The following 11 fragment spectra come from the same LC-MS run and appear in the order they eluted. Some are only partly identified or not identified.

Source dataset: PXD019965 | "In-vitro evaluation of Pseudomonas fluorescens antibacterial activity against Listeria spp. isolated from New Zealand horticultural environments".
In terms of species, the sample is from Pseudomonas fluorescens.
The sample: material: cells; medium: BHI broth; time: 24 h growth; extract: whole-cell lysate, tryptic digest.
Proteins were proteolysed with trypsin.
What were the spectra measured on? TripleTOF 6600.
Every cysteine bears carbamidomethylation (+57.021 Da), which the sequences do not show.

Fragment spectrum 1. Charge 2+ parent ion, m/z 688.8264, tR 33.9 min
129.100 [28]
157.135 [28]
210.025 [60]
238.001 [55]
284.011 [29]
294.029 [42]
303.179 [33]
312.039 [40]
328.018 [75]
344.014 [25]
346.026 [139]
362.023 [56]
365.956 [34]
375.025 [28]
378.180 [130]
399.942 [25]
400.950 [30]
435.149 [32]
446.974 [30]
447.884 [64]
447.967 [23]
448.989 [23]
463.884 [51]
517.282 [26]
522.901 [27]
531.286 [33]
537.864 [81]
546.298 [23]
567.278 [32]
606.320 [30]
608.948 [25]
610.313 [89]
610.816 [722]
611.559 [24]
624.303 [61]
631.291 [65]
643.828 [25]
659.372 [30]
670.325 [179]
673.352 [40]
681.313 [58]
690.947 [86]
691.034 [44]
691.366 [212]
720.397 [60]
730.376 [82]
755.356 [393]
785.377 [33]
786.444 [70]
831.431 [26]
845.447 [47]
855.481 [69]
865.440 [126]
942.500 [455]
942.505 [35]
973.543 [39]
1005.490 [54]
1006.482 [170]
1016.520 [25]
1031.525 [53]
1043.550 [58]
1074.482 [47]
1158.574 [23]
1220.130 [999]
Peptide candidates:
- MSDTPGEKIDGAR (90%)
Calculated monoisotopic mass: 1375.6402 Da
Share of listed intensity explained: 13%
Bonds covered: 7 of 12
Observed mass: 1375.638 Da
Residues whose order the peaks leave open: M1-S2, G6-E7, I9-D10, G11-R13
Peak annotations:
303.179	y3
435.149	b4
531.286	y5
659.372	y6
845.447	y8
942.500	y9
1043.550	y10
1074.482	b10
1158.574	y11

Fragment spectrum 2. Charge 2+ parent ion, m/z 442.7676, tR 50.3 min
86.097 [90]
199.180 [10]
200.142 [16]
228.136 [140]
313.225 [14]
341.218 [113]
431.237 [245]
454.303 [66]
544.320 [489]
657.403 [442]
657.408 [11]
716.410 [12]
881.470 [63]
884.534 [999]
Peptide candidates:
- GGILINAAR (90%)
Calculated monoisotopic mass: 883.5240 Da
Share of listed intensity explained: 96%
Bonds covered: 3 of 8
Observed mass: 883.521 Da
Residues whose order the peaks leave open: G1-I3, N6-R9
Peak annotations:
86.097	immonium L/I
200.142	a3
228.136	b3
313.225	a4
341.218	b4
431.237	y4
454.303	b5
544.320	y5
657.403	y6
884.534	parent

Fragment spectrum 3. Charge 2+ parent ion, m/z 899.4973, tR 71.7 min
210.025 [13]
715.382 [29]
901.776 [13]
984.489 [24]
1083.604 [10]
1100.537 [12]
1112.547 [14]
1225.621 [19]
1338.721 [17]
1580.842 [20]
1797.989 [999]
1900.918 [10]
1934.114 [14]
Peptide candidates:
- FRNPVTPGDQLILEAK (90%)
Calculated monoisotopic mass: 1796.9785 Da
Share of listed intensity explained: 95%
Bonds covered: 6 of 15
Observed mass: 1796.980 Da
Residues whose order the peaks leave open: F1-T6, P7-D9, L13-E14, A15-K16
Peak annotations:
715.382	b6
984.489	b9
1083.604	y10
1112.547	b10
1225.621	b11
1338.721	b12
1580.842	b14
1797.989	parent

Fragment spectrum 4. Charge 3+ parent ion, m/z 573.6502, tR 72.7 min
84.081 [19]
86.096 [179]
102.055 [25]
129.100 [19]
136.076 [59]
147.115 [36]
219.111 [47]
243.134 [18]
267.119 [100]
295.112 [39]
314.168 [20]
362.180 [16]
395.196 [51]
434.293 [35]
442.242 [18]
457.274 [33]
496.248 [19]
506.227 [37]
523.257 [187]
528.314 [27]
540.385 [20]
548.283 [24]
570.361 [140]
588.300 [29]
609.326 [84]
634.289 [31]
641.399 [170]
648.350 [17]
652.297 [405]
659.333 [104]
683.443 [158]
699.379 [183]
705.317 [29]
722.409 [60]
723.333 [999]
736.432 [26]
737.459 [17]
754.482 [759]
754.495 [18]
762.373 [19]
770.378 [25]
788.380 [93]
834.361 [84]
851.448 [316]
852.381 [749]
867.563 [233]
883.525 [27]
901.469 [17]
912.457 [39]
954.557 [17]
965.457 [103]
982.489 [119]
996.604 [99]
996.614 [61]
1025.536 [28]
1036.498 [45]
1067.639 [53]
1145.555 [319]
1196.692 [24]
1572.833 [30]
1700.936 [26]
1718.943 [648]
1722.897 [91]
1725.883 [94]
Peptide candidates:
- TNKIILALEAEQM[+15.9949]TK (99%)
Calculated monoisotopic mass: 1717.9284 Da
Share of listed intensity explained: 72%
Bonds covered: 10 of 14
Observed mass: 1717.929 Da
Residues whose order the peaks leave open: T1-I4, M13-T14
Peak annotations:
84.081	immonium K-17
86.096	immonium L/I
102.055	immonium E
147.115	y1
243.134	internal-LE
395.196	y3
434.293	b8^2+
457.274	b4
506.227	y4-17
523.257	y4
570.361	b5
588.300	y5-64
634.289	y5-18
652.297	y5
659.333	y6-64
683.443	b6
705.317	y6-18
723.333	y6
737.459	b7-17
754.482	b7
788.380	y7-64
834.361	y7-18
852.381	y7
867.563	b8
965.457	y8
996.604	b9
1036.498	y9
1067.639	b10
1196.692	b11
1572.833	b14
1718.943	parent

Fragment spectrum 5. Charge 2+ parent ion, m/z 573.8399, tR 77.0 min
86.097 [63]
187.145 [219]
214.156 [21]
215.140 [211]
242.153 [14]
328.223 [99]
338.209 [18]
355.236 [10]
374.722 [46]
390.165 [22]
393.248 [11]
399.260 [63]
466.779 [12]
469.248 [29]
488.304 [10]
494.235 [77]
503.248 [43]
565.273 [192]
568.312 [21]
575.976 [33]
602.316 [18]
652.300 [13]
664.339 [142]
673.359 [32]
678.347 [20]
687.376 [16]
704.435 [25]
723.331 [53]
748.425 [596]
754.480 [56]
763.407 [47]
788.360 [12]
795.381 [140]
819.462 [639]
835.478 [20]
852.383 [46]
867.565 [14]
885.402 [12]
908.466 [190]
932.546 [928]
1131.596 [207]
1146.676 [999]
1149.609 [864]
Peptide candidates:
- TLIAPYELVK (90%)
Calculated monoisotopic mass: 1145.6696 Da
Share of listed intensity explained: 63%
Bonds covered: 4 of 9
Observed mass: 1145.665 Da
Residues whose order the peaks leave open: T1-L2, P5-Y6, E7-K10
Peak annotations:
86.097	immonium L/I
187.145	a2
215.140	b2
328.223	b3
374.722	y6^2+
390.165	internal-PYE
399.260	b4
466.779	y8^2+
488.304	y4
503.248	internal-PYEL
602.316	internal-PYELV
748.425	y6
819.462	y7
932.546	y8
1146.676	parent

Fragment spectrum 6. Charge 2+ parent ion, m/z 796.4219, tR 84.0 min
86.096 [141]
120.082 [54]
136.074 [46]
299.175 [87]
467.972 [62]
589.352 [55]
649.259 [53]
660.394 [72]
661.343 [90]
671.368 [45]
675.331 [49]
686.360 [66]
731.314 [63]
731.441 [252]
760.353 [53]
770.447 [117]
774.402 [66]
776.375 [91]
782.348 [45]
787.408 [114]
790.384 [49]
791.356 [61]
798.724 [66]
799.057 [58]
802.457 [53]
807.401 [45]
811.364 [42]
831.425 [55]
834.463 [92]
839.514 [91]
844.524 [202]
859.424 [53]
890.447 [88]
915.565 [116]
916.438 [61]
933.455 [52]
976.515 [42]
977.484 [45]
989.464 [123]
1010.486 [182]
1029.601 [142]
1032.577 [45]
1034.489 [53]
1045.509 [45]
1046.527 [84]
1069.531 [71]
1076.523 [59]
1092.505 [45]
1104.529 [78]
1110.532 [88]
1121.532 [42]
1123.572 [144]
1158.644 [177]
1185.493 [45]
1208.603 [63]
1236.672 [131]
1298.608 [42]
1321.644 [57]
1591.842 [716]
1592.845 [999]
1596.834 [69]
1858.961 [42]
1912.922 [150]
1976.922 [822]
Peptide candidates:
- FGTQENALAALVTTR (90%)
Calculated monoisotopic mass: 1590.8366 Da
Share of listed intensity explained: 38%
Bonds covered: 5 of 14
Observed mass: 1590.829 Da
Residues whose order the peaks leave open: F1-Q4, A9-R15
Peak annotations:
86.096	immonium L/I
120.082	immonium F
731.441	y7
844.524	y8
915.565	y9
1029.601	y10
1158.644	y11
1591.842	parent
1592.845	parent isotope

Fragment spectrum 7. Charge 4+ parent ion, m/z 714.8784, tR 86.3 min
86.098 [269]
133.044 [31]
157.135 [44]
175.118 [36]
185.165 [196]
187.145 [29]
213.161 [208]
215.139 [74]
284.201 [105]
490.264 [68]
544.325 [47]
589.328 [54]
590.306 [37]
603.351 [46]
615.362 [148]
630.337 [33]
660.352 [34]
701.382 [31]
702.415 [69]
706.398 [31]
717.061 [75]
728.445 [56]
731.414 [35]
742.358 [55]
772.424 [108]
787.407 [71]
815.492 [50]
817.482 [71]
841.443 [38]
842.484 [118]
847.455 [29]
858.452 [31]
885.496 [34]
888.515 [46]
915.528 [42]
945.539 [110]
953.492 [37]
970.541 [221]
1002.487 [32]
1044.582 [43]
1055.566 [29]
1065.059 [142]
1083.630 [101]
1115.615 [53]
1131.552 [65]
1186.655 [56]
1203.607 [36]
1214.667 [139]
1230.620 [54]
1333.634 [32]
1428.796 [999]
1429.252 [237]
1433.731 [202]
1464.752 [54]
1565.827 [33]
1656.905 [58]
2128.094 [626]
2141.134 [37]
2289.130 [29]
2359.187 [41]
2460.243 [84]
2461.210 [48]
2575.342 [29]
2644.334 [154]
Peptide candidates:
- IVAITACPTGVAHTFMAAEALQQTAKR (50%)
- LVAITACPTGVAHTFMAAEALQQTAKR (50%)
Observed mass: 2855.484 Da
Peak annotations (first sequence):
86.098	immonium L/I
133.044	immonium C(cam)
175.118	y1
185.165	a2
213.161	b2
284.201	b3
603.351	y5
731.414	y6
858.452	y24^3+
915.528	y8
1044.582	y9
1055.566	y20-18^2+
1115.615	y10
1186.655	y11
1230.620	y23^2+
1464.752	y13
1565.827	y14
2128.094	y20
2359.187	y22
2460.243	y23
2644.334	y25

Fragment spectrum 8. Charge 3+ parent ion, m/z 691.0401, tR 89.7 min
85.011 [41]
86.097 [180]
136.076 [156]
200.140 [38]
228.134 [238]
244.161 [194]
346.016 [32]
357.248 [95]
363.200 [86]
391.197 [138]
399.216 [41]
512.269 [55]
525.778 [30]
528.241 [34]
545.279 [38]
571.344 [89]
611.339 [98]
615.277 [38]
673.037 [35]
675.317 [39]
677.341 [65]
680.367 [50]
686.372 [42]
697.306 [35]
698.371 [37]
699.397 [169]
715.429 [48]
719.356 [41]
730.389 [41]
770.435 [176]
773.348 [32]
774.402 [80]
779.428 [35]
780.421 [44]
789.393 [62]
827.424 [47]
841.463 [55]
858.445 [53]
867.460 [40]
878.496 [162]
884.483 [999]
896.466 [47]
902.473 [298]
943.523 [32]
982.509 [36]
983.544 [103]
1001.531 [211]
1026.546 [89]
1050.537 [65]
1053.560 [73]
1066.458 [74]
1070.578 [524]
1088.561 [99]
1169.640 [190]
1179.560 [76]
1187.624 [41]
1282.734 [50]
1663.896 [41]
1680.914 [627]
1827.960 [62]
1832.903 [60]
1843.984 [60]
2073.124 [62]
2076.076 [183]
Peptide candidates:
- GGLYPETALVSVNAQDVLPK (99%)
Calculated monoisotopic mass: 2070.0997 Da
Share of listed intensity explained: 73%
Bonds covered: 12 of 19
Observed mass: 2070.098 Da
Residues whose order the peaks leave open: G1-L3, P5-A8, D16-V17, P19-K20
Peak annotations:
86.097	immonium L/I
136.076	immonium Y
200.140	a3
228.134	b3
244.161	y2
357.248	y3
363.200	a4
391.197	b4
512.269	internal-PETAL
571.344	y5
611.339	internal-PETALV
699.397	y6
770.435	y7
789.393	b8
867.460	y8-17
884.483	y8
902.473	b9
983.544	y9
1001.531	b10
1053.560	y10-17
1070.578	y10
1088.561	b11
1169.640	y11
1187.624	b12
1282.734	y12
1663.896	y16-17
1680.914	y16
1827.960	b18
1843.984	y17

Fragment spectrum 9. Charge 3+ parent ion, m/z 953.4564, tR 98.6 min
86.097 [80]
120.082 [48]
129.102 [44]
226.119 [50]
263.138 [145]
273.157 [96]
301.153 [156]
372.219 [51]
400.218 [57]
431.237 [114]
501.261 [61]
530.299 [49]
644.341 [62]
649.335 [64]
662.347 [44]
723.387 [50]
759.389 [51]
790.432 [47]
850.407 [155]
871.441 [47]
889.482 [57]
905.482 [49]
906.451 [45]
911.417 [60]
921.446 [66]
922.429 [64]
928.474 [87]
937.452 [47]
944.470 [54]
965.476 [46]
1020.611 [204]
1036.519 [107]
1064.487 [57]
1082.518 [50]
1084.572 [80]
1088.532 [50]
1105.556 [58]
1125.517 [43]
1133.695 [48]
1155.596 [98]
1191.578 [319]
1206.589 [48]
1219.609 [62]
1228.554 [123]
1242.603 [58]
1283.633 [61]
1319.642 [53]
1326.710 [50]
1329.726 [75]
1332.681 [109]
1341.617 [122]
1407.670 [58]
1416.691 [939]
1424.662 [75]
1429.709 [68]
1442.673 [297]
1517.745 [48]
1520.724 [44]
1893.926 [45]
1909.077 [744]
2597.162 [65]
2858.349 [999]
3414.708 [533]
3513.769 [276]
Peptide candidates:
- WFNDEKGFGFITPQGGGDDLFVHFK (90%)
Calculated monoisotopic mass: 2857.3500 Da
Share of listed intensity explained: 42%
Bonds covered: 8 of 24
Observed mass: 2857.347 Da
Residues whose order the peaks leave open: W1-F10, G15-D18, D19-F21, H23-K25
Peak annotations:
86.097	immonium L/I
120.082	immonium F
129.102	y1-18
431.237	y3
530.299	y4
905.482	y7
911.417	b17-17^2+
1191.578	y11
1228.554	b10
1319.642	y12
1341.617	b11
1416.691	y13
1424.662	b12-18
1442.673	b12
1517.745	y14
2858.349	parent

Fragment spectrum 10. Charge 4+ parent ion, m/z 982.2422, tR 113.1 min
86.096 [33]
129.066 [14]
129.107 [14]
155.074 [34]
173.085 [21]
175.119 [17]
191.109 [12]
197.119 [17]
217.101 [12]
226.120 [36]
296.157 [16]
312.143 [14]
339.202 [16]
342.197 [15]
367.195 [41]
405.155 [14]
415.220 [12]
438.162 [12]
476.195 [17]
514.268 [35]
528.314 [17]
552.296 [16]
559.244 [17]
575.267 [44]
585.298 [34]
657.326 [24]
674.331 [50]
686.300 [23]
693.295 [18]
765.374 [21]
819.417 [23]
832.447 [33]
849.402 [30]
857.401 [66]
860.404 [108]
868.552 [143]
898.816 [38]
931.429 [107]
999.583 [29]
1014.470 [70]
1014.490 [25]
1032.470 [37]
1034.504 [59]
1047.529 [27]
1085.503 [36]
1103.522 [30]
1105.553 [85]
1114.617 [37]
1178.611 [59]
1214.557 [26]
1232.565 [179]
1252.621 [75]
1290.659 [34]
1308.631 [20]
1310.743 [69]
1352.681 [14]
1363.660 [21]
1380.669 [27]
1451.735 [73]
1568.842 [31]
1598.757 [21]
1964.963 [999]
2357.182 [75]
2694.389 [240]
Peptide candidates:
- CPFAVVGEATAEPQLTVTDSHFGNSPVDMPLEVLLGK (90%)
Calculated monoisotopic mass: 3924.9278 Da
Share of listed intensity explained: 42%
Bonds covered: 15 of 36
Observed mass: 3924.940 Da
Residues whose order the peaks leave open: C1-F3, G7-E8, P13-L15, T16-F22, G23-S25, P26-V27, P30-K37
Peak annotations:
86.096	immonium L/I
226.120	internal-PQ
339.202	internal-PQL
405.155	b3
476.195	b4
575.267	b5
674.331	b6
860.404	b8
868.552	y8
898.816	y25^3+
931.429	b9
999.583	y9
1014.470	b10-18
1032.470	b10
1085.503	b11-18
1103.522	b11
1114.617	y10
1178.611	y22^2+
1214.557	b12-18
1232.565	b12
1290.659	y24-17^2+
1308.631	b25^2+
1310.743	y12
1568.842	y15
2694.389	y25

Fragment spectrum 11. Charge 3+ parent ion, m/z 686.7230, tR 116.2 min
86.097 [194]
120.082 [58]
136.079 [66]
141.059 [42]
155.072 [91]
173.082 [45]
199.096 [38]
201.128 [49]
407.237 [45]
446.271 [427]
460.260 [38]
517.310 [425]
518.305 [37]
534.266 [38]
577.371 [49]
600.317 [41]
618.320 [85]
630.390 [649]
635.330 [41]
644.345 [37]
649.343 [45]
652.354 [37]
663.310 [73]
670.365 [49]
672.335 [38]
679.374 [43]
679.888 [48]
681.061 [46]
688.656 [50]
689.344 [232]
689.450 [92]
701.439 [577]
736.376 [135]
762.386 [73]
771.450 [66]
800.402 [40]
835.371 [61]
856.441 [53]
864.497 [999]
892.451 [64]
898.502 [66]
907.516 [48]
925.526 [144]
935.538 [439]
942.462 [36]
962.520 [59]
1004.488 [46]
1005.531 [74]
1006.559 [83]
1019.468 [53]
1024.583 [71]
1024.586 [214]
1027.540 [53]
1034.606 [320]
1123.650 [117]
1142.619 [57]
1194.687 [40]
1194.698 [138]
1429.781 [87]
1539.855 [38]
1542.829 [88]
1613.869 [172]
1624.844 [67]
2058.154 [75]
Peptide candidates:
- QAFLASPPLVVAYAIAGTIR (90%)
Calculated monoisotopic mass: 2057.1673 Da
Share of listed intensity explained: 61%
Bonds covered: 10 of 19
Observed mass: 2057.147 Da
Residues whose order the peaks leave open: Q1-L4, A5-S6, P7-L9, G17-R20
Peak annotations:
86.097	immonium L/I
120.082	immonium F
446.271	y4
460.260	b4
517.310	y5
577.371	internal-PPLVVA
600.317	b6-18
618.320	b6
630.390	y6
681.061	parent-17^3+
701.439	y7
864.497	y8
907.516	b9-18
925.526	b9
935.538	y9
1006.559	b10-18
1024.583	b10
1034.606	y10
1123.650	b11
1194.687	b12